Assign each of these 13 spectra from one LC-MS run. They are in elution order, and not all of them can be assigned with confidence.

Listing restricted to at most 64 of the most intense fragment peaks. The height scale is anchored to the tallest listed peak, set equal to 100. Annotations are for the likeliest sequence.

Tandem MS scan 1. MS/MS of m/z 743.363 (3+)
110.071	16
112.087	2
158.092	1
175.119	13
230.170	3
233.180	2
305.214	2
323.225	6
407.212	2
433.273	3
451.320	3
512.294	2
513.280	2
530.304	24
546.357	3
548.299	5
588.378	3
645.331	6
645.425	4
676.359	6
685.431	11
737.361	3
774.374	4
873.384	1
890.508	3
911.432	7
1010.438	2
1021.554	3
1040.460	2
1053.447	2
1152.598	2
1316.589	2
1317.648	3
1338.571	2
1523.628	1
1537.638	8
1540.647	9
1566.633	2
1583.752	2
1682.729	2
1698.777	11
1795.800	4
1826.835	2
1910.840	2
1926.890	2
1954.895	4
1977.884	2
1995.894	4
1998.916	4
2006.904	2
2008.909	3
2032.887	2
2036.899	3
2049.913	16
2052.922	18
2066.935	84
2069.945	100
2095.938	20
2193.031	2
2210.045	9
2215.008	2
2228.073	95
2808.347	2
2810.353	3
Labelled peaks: no ion series assigned
Peptide candidates: unknown
Observed mass: 2227.067 Da

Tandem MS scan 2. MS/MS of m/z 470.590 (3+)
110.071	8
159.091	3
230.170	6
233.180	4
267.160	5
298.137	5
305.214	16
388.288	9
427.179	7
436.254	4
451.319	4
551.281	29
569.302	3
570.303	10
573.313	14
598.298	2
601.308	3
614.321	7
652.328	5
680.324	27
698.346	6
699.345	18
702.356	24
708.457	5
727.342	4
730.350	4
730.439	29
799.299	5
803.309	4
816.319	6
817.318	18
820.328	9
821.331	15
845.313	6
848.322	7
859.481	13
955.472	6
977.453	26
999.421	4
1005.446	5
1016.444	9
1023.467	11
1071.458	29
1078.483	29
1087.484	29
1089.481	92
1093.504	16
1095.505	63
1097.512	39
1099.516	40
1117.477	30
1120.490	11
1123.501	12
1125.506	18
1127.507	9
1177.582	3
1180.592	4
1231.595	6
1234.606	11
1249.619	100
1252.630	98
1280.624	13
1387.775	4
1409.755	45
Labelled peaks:
451.319 y(1)
708.457 y(4)
859.481 y(5)
436.254 b(1)
551.281 b(2)
1409.755 p
305.214 cleaved tag
Peptide candidates:
  [+304.2071]-MDELGSK[+304.2071] and a sodium ion in place of a proton (+21.982 Da), position not fixed by the fragments (low, 40%)
  something else (low, 60%)
Observed mass: 1408.748 Da

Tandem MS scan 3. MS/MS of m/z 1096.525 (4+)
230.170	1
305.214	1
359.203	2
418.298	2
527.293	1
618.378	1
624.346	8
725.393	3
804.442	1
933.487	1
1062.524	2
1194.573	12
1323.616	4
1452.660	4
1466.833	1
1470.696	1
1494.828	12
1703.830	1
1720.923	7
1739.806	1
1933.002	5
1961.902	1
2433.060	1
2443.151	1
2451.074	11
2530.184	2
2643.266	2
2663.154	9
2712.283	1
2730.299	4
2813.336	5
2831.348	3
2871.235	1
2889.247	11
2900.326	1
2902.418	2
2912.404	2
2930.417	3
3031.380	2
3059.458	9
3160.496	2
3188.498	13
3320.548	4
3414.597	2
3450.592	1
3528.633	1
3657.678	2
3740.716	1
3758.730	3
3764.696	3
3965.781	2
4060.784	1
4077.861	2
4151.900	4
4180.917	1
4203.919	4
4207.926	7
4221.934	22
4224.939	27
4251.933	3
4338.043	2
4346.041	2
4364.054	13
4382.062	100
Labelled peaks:
359.203 y(3)
527.293 y(5)
624.346 y(6)
725.393 y(7)
1194.573 y(11)
1323.616 y(12)
1452.660 y(13)
1739.806 y(16)
2451.074 y(23)
2663.154 y(25)
2889.247 y(27)
3450.592 y(29)
3965.781 y(34)
418.298 b(1)
618.378 b(3)
804.442 b(5)
933.487 b(6)
1062.524 b(7)
1494.828 b(8)
1720.923 b(10)
1933.002 b(12)
2433.060 y(23)-H2O
2871.235 y(27)-H2O
1466.833 a(8)
305.214 cleaved tag
Peptide candidates:
  [+304.2071]-LAEGEEEK[+304.2071]PEPDGSSEESISTVEEPENETPPAPSR plus a sodium ion in place of a proton (+21.982 Da), site not determined (low, 40%)
  something else (low, 60%)
Observed mass: 4382.071 Da

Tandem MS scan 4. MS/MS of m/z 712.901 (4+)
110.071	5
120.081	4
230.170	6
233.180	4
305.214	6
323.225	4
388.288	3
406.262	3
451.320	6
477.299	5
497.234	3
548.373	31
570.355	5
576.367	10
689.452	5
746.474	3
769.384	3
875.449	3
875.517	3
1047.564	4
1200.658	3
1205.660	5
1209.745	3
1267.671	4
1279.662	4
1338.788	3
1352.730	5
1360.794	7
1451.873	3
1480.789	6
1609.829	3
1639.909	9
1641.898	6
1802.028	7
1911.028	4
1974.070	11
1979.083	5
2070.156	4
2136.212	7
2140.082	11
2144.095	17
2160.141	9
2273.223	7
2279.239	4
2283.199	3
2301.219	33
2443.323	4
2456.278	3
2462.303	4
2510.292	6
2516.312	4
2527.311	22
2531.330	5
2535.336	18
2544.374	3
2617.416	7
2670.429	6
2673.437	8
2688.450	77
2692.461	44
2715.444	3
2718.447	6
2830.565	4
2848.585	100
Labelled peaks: no ion series assigned
Peptide candidates: no reliable match
Observed mass: 2847.575 Da

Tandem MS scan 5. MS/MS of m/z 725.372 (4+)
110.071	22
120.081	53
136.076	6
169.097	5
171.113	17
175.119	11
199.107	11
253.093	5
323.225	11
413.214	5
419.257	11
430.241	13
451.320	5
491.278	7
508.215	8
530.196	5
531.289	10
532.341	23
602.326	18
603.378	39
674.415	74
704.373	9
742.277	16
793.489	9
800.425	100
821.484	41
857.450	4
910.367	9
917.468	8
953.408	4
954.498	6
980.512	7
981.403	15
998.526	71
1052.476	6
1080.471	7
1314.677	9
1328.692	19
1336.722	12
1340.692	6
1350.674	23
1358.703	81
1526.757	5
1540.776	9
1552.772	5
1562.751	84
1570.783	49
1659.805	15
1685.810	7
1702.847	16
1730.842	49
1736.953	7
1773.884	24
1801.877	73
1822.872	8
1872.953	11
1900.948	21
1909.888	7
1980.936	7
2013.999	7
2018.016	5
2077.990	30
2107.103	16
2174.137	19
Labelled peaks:
175.119 y(1)
430.241 y(4)
531.289 y(5)
602.326 y(6)
800.425 y(8)
998.526 y(10)
1336.722 y(14)
1570.783 y(16)
1685.810 y(17)
1822.872 y(18)
1909.888 y(19)
1980.936 y(20)
2077.990 y(21)
419.257 b(1)
532.341 b(2)
603.378 b(3)
674.415 b(4)
821.484 b(5)
1328.692 b(10)
1562.751 b(12)
1659.805 b(13)
1730.842 b(14)
1801.877 b(15)
1900.948 b(16)
413.214 y(4)-NH3
980.512 y(10)-H2O
1552.772 y(16)-H2O
704.373 b(11)-H2O²⁺
793.489 a(5)
1702.847 a(14)
1773.884 a(15)
1872.953 a(16)
169.097 internal-PA
171.113 internal-AV
199.107 internal-PT
253.093 internal-HD
508.215 internal-PASHD
110.071 imm H
120.081 imm F
Peptide candidates:
  [+304.2071]-NLAAFPASHDPDPAAVPTPTATPSAR with a sodium ion in place of a proton (+21.982 Da) (unlocalised) (high, 90%)
Source protein: Misshapen-like kinase 1 (Mink1, F1LP90); Protein's organism: Rattus norvegicus; Observed mass: 2897.459 Da

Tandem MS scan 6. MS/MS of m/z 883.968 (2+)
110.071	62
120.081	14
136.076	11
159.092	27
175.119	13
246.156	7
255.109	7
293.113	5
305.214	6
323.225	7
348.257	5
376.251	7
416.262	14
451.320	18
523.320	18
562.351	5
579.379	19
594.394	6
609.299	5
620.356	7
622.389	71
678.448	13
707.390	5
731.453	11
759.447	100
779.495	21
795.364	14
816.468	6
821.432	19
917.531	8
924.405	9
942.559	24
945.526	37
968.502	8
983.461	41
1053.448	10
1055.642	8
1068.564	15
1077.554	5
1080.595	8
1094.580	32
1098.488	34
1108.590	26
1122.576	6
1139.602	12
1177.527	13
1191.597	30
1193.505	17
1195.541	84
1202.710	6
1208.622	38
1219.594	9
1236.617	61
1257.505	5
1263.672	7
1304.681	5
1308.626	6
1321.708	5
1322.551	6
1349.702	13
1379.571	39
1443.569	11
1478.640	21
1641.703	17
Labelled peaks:
451.320 y(1)
579.379 y(2)
678.448 y(3)
779.495 y(4)
942.559 y(5)
1055.642 y(6)
1202.710 y(7)
562.351 y(2)-NH3
255.109 b(3)-H2O
120.081 imm F
136.076 imm Y
305.214 cleaved tag
Peptide candidates:
  NGTYEFLYTVQK[+304.2071] (high, 90%)
Source protein: Tripartite motif-containing protein 2 (Trim2, D3ZQG6); Protein's organism: Rattus norvegicus; Observed mass: 1765.921 Da

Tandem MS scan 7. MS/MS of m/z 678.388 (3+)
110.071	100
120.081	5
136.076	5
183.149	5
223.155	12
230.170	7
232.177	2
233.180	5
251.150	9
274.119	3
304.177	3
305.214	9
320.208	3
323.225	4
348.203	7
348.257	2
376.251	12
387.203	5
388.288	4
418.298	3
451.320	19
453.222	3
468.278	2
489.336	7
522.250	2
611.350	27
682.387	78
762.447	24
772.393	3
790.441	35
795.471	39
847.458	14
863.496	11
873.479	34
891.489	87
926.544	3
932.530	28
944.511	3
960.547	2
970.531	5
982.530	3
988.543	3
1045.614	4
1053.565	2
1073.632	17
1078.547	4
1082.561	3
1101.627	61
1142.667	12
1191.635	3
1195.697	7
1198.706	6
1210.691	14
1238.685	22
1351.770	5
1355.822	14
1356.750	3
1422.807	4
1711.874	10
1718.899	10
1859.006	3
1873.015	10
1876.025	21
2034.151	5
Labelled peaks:
451.320 y(1)
611.350 y(2)
682.387 y(3)
795.471 y(4)
932.530 y(5)
1045.614 y(6)
1142.667 y(7)
376.251 b(1)
489.336 b(2)
790.441 b(5)
891.489 b(6)
988.543 b(7)
1101.627 b(8)
1238.685 b(9)
1351.770 b(10)
1422.807 b(11)
873.479 b(6)-H2O
970.531 b(7)-H2O
348.257 a(1)
762.447 a(5)
863.496 a(6)
960.547 a(7)
1073.632 a(8)
1210.691 a(9)
223.155 internal-LH-CO
251.150 internal-LH
348.203 internal-PLH
110.071 imm H
120.081 imm F
305.214 cleaved tag
Peptide candidates:
  [+304.2071]-ALN[-17.0265]GFTPLHIAC[+57.0215]K[+304.2071] (moderate, 70%)
  something else (very low, 30%)
Observed mass: 2032.142 Da

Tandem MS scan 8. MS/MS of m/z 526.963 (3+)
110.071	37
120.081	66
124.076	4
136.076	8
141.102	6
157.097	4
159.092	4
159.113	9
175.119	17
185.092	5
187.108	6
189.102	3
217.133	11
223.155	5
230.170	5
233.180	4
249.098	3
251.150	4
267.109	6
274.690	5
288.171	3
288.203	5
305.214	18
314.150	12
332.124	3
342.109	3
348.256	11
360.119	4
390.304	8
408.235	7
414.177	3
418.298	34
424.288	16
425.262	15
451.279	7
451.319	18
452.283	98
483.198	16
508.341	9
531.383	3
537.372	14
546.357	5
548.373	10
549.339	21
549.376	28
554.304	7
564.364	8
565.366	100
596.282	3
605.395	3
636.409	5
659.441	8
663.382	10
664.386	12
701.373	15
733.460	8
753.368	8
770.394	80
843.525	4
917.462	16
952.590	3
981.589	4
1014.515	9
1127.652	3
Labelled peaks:
175.119 y(1)
288.203 y(2)
425.262 y(3)
554.304 y(4)
701.373 y(5)
770.394 y(6)
917.462 y(7)
1014.515 y(8)
452.283 b(1)
565.366 b(2)
408.235 y(3)-NH3
753.368 y(6)-NH3
424.288 a(1)
537.372 a(2)
223.155 internal-HI-CO
249.098 internal-EH-H2O
251.150 internal-HI
267.109 internal-EH
314.150 internal-PFS[-18.0106]
414.177 internal-FEH
483.198 internal-S[-18.0106]FEH
110.071 imm H
120.081 imm F
305.214 cleaved tag
Peptide candidates:
  [+304.2071]-FLPFS[-18.0106]FEHIR (high, 90%)
Source protein: V-type proton ATPase 116 kDa subunit a 1 (Atp6v0a1, P25286); Protein's organism: Rattus norvegicus; Observed mass: 1577.867 Da

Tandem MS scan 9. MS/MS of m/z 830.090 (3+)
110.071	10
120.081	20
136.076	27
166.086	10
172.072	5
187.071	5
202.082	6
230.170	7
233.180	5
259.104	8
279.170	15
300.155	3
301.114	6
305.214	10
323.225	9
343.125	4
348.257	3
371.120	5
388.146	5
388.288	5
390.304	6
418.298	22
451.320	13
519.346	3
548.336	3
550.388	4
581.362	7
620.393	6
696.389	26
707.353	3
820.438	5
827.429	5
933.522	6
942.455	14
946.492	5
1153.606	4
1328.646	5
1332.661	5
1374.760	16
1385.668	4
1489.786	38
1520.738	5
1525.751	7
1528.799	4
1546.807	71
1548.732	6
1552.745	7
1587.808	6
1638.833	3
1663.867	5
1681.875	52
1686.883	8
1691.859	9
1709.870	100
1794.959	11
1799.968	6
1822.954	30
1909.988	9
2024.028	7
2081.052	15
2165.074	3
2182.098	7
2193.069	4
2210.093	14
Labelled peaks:
166.086 y(1)
279.170 y(2)
418.298 b(1)
581.362 b(2)
696.389 b(3)
827.429 b(4)
942.455 b(5)
1374.760 b(6)
1489.786 b(7)
1546.807 b(8)
1709.870 b(9)
1822.954 b(10)
1909.988 b(11)
2024.028 b(12)
2081.052 b(13)
2210.093 b(14)
1528.799 b(8)-H2O
1691.859 b(9)-H2O
946.492 b(11)-H2O²⁺
2193.069 b(14)-NH3
390.304 a(1)
1681.875 a(9)
1794.959 a(10)
2182.098 a(14)
172.072 internal-NG
187.071 internal-GE
202.082 internal-SN
259.104 internal-SNG
300.155 internal-GEL
301.114 internal-NGE
388.146 internal-SNGE
548.336 internal-DK[+304.2071]
120.081 imm F
136.076 imm Y
305.214 cleaved tag
Peptide candidates:
  [+304.2071]-IYDMDK[+304.2071]DGYISNGELF (very high, 99%)
Observed mass: 2487.248 Da

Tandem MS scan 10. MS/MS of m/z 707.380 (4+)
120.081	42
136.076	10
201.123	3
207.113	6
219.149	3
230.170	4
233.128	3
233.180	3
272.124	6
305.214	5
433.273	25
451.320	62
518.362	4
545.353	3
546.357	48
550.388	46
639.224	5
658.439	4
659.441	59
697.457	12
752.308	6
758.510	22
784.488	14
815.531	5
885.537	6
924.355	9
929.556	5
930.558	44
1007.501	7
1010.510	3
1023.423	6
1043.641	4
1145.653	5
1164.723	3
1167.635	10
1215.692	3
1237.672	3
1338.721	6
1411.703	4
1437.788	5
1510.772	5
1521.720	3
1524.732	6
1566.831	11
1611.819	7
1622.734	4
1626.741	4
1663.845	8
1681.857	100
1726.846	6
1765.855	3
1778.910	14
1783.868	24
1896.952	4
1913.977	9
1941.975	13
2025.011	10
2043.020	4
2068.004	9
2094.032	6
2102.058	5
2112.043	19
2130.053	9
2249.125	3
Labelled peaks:
451.320 y(1)
550.388 y(2)
697.457 y(3)
784.488 y(4)
885.537 y(5)
1145.653 y(7)
1411.703 y(9)
1510.772 y(10)
1611.819 y(11)
1726.846 y(12)
1783.868 y(13)
1896.952 y(14)
433.273 b(1)
546.357 b(2)
659.441 b(3)
758.510 b(4)
815.531 b(5)
930.558 b(6)
1043.641 b(7)
1215.692 b(9)
1566.831 b(12)
1681.857 b(13)
1778.910 b(14)
1941.975 b(15)
2043.020 b(16)
2130.053 b(17)
1765.855 y(13)-H2O
1663.845 b(13)-H2O
2025.011 b(16)-H2O
2112.043 b(17)-H2O
518.362 a(2)
1913.977 a(15)
2102.058 a(17)
201.123 internal-TV
272.124 internal-VGD
120.081 imm F
136.076 imm Y
305.214 cleaved tag
Peptide candidates:
  [+304.2071]-QILVGDIGDTVEDPYTSFVK[+304.2071] with a sodium ion in place of a proton (+21.982 Da); the site is not settled (high, 90%)
Source protein: Cofilin 2, muscle (Predicted), isoform CRA_b (Cfl2, A6HBL2); Protein's organism: Rattus norvegicus; Observed mass: 2825.491 Da

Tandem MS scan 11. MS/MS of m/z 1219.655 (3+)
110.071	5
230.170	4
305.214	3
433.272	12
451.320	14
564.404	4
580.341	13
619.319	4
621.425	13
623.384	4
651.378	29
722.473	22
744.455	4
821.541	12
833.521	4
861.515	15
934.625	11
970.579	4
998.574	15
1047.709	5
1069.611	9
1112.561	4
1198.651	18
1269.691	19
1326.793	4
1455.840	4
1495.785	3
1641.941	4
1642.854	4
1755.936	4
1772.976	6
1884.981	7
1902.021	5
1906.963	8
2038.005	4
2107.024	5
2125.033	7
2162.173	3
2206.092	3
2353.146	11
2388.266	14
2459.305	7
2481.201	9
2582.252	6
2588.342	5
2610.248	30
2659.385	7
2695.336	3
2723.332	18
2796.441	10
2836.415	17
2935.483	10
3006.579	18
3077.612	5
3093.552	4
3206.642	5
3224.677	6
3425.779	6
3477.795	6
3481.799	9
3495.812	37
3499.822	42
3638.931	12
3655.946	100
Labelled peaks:
451.320 y(1)
564.404 y(2)
621.425 y(3)
722.473 y(4)
821.541 y(5)
934.625 y(6)
1047.709 y(7)
1455.840 y(10)
1641.941 y(12)
1772.976 y(13)
1902.021 y(14)
2162.173 y(16)
2388.266 y(18)
2459.305 y(19)
2588.342 y(20)
2659.385 y(21)
2796.441 y(22)
3006.579 y(24)
3077.612 y(25)
3224.677 y(26)
433.272 b(1)
580.341 b(2)
651.378 b(3)
861.515 b(5)
998.574 b(6)
1069.611 b(7)
1198.651 b(8)
1269.691 b(9)
1495.785 b(11)
1642.854 b(12)
1755.936 b(13)
1884.981 b(14)
2353.146 b(18)
2481.201 b(19)
2610.248 b(20)
2723.332 b(21)
2836.415 b(22)
2935.483 b(23)
3093.552 b(25)
3206.642 b(26)
623.384 a(3)
833.521 a(5)
970.579 a(6)
2582.252 a(20)
2695.336 a(21)
619.319 internal-PIHAEA
110.071 imm H
305.214 cleaved tag
Peptide candidates:
  [+304.2071]-QFAPIHAEAPEFIEMSVEQEILVTGIK[+304.2071] plus a sodium ion in place of a proton (+21.982 Da), site not determined (high, 90%)
Observed mass: 3655.943 Da

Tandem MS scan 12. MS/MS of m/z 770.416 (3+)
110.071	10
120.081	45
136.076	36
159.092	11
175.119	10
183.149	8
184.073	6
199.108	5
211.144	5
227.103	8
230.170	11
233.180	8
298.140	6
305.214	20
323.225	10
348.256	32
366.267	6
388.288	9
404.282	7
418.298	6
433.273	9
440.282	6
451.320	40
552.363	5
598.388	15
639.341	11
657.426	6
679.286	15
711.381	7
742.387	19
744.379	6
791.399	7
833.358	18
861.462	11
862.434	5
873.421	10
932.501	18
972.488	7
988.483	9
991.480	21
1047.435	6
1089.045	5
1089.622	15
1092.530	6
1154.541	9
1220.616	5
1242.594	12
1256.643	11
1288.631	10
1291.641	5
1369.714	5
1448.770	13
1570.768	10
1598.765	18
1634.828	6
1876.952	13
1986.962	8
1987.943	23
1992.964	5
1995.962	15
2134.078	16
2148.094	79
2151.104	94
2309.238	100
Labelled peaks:
451.320 y(1)
598.388 y(2)
1448.770 y(9)
1634.828 y(11)
1876.952 y(13)
433.273 b(1)
861.462 b(5)
1242.594 b(8)
1598.765 b(11)
1570.768 a(11)
2309.238 p
120.081 imm F
305.214 cleaved tag
Peptide candidates:
  [+304.2071]-QLEADIMDINEIFK[+304.2071], carrying a sodium ion in place of a proton (+21.982 Da) at an undetermined site (high, 90%)
Source protein: Syntaxin-7 (Stx7, O70257); Protein's organism: Rattus norvegicus; Observed mass: 2308.226 Da

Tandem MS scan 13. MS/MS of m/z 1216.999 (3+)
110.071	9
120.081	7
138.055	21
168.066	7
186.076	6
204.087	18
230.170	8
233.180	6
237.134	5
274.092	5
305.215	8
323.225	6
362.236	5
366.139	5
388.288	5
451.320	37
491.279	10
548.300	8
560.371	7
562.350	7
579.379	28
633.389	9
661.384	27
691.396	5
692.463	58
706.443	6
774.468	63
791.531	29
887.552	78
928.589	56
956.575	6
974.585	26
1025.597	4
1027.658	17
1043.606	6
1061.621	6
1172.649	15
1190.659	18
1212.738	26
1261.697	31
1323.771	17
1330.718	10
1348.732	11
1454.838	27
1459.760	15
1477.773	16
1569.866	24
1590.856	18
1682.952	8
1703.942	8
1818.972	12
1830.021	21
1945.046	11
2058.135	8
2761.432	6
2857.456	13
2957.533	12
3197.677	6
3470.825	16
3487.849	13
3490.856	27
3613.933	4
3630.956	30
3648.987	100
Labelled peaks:
451.320 y(1)
579.379 y(2)
692.463 y(3)
791.531 y(4)
928.589 y(5)
1027.658 y(6)
1212.738 y(8)
1454.838 y(10)
1569.866 y(11)
1682.952 y(12)
1830.021 y(13)
1945.046 y(14)
2058.135 y(15)
2761.432 y(22)
362.236 b(1)
491.279 b(2)
548.300 b(3)
661.384 b(4)
774.468 b(5)
887.552 b(6)
974.585 b(7)
1061.621 b(8)
1190.659 b(9)
1261.697 b(10)
1348.732 b(11)
1477.773 b(12)
1590.856 b(13)
1703.942 b(14)
1818.972 b(15)
2857.456 b(24)
3197.677 b(27)
562.350 y(2)-NH3
1323.771 y(9)-NH3
956.575 b(7)-H2O
1043.606 b(8)-H2O
1172.649 b(9)-H2O
1330.718 b(11)-H2O
1459.760 b(12)-H2O
633.389 a(4)
237.134 internal-VH
110.071 imm H
120.081 imm F
305.215 cleaved tag
Peptide candidates:
  [+304.2071]-GEGILISSEASELLDFIDNQGQVHVIQK[+304.2071] with an M+1 precursor (very high, 99%)
Source protein: Tubulin--tyrosine ligase (Ttl, Q9QXJ0); Protein's organism: Rattus norvegicus; Observed mass: 3647.975 Da (M+1 peak)

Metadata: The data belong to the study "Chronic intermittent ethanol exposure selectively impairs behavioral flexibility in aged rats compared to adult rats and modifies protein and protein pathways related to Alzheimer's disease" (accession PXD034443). Sample source (organism): Rattus norvegicus. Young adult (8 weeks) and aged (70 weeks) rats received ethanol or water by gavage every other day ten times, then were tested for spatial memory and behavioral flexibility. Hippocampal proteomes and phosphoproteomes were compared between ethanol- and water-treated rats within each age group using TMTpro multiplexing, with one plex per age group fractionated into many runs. Recorded for this sample: material: hippocampus; time: aged (70 weeks old at start); tmt mix: ethanol gavage and water gavage rats; fraction: 24. The proteins were cleaved with trypsin. MS/MS acquired on Q Exactive HF.